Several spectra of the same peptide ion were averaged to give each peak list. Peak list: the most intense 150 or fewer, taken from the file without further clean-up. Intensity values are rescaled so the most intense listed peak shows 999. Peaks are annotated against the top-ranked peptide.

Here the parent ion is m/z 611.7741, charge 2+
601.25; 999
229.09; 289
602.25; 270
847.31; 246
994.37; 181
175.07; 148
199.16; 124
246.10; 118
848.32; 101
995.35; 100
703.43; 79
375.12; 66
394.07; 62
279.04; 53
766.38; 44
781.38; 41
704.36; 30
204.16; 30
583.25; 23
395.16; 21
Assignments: [(175.07, "y1"), (229.09, "b2"), (246.10, "y2"), (375.12, "y3"), (583.25, "y5-H2O"), (601.25, "y5"), (602.25, "y5 13C"), (847.31, "y7"), (848.32, "b7"), (994.37, "y8"), (995.35, "y8 13C")]
Best candidate: DLFMDPEEAR (99%)
Elemental formula: C52H79N13O19S
Calculated mass: 1221.5336 Da
Intensity explained: 84%
Cleavages seen: 6 of 9
Order not fixed by the main ion series: D1-L2, M4-D5, P6-E7

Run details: This sample is of Zea mays origin. Fragmented by HCD. Fragment masses are of low resolution, good to about 0.5 m/z.